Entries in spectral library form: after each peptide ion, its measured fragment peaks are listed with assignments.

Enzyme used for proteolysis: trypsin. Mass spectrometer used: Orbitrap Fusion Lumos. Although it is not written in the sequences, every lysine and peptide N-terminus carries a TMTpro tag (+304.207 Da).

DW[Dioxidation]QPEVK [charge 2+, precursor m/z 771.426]
226.825	100	?
230.169	33	?
243.397	8	?
283.963	6	?
293.228	7	?
305.214	12	tag ion
311.883	6	?
368.132	6	?
388.286	11	?
420.242	20	b1
437.267	11	?
451.319	43	y1
519.797	7	?
525.810	7	?
527.400	7	?
540.816	7	?
544.317	6	?
550.388	21	y2
638.310	11	b2
738.374	20	a3
745.337	6	?
745.418	8	?
762.912	6	precursor-NH3++
766.368	43	b3
776.482	65	y4
887.513	6	y5-NH3
992.459	21	b5
1091.534	25	b6
1122.604	8	y6
1155.969	9	?
1312.674	15	?
1368.700	7	?
1380.714	22	?
1384.710	52	?
1386.724	65	?
1565.756	7	?
Confidence: 90%

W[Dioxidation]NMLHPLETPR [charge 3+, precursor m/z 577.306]
110.071	44	imm H
175.119	11	y1
186.087	12	?
223.156	6	?
226.822	58	?
239.095	6	?
255.145	6	y2-NH3
271.176	5	?
288.202	51	?
296.196	7	?
299.171	20	y5-H2O++
305.214	9	tag ion
313.701	17	?
324.191	16	?
355.070	11	?
356.703	16	y6++
373.219	7	y3
381.212	10	?
390.232	10	?
403.229	9	?
418.299	7	?
425.894	4	?
441.230	4	?
451.319	21	?
474.265	5	?
489.336	10	?
502.262	14	y4
509.273	4	?
510.275	5	?
512.810	8	?
523.283	6	b1
531.282	5	?
545.302	43	?
550.389	7	?
603.318	5	?
609.393	6	?
615.346	17	y5
637.326	20	b2
644.371	26	?
645.375	36	?
651.435	6	?
668.372	7	?
712.397	100	y6
745.418	7	?
748.401	7	?
750.349	5	b3-H2O
764.518	6	?
768.364	23	b3
813.427	10	?
819.451	4	?
829.453	13	?
830.455	35	?
849.454	14	y7
853.455	16	a4
881.455	12	b4
966.525	5	?
1155.672	4	?
Confidence: 90%